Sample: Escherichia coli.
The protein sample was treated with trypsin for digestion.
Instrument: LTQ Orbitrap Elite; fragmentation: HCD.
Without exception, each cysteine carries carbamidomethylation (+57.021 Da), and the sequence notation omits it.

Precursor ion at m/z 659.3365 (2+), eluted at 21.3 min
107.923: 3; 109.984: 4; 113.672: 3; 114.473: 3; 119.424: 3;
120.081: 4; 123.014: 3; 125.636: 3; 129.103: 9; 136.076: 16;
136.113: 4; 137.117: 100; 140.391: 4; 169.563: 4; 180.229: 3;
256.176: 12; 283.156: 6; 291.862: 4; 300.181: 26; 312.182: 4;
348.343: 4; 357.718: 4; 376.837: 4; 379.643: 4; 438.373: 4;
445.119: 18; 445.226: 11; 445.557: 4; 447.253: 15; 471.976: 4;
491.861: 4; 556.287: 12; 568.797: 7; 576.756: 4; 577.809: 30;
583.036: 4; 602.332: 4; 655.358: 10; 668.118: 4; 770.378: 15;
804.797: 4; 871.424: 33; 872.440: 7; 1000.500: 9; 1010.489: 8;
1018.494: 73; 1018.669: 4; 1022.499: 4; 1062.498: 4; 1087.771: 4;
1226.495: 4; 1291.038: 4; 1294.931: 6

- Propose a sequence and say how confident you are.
    YK[Label:13C(6)15N(2)]FTDVNGETK[Label:13C(6)15N(2)] (99%)

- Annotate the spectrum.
  256.176 [y2+]; 556.287 [y5+]; 655.358 [y6+]; 770.378 [y7+]; 871.424 [y8+]; 1018.494 [y9+]; 577.809 [y10++]; 300.181 [b2+]; 447.253 [b3+]; 1062.498 [b9+]; 137.117 [y1-H2O+]; 1000.500 [y9-H2O+]; 568.797 [y10-H2O++]; 283.156 [b2-NH3+]; 120.081 [imm. F]; 136.076 [imm. Y]; 872.440 [y8+ isotope]